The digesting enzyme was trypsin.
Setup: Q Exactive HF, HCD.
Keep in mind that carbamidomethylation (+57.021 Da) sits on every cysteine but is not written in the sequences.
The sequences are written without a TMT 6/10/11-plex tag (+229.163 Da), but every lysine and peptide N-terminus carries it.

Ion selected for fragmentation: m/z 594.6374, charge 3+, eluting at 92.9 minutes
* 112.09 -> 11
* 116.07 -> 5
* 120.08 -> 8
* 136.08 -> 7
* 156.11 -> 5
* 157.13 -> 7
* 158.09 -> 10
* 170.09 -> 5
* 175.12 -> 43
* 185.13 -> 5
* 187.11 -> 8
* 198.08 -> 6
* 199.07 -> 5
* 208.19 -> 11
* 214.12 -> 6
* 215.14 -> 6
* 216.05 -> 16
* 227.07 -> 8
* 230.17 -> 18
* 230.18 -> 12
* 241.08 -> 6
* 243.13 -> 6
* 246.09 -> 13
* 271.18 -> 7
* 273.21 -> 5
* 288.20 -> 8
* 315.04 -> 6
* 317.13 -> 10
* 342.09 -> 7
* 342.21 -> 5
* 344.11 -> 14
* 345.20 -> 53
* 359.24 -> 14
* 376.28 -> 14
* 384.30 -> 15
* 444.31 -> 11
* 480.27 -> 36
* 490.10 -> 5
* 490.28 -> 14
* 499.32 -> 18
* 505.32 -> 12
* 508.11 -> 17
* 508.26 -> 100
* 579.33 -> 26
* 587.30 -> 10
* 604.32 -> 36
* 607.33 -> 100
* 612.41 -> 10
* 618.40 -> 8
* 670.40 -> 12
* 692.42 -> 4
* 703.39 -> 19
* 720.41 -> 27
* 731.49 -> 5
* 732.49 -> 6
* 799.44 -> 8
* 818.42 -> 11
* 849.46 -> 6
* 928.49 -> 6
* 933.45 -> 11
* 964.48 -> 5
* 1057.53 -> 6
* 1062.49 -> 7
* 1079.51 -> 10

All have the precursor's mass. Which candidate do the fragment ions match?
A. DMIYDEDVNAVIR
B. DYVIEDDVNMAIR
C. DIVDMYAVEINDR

Candidate B, DYVIEDDVNMAIR.

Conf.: 0.99
What each peak is:
508.26  b(2)
607.33  b(3)
345.20  b(1)
175.12  y(1)
604.32  y(5)
480.27  a(2)
720.41  b(4)
579.33  a(3)
703.39  y(6)
230.17  tag ion
490.28  y(4)
359.24  y(3)
246.09  internal NM
818.42  y(7)
933.45  y(8)
112.09  immonium R-NH3
317.13  internal NMA
1079.51  b(7)
158.09  y(1)-NH3
587.30  y(5)-NH3
288.20  y(2)
157.13  internal AI-CO
1062.49  y(9)
271.18  y(2)-NH3
136.08  immonium Y
243.13  internal IE
849.46  b(5)
214.12  internal VN
215.14  internal IE-CO
964.48  b(6)
342.21  y(3)-NH3
185.13  internal AI
692.42  a(4)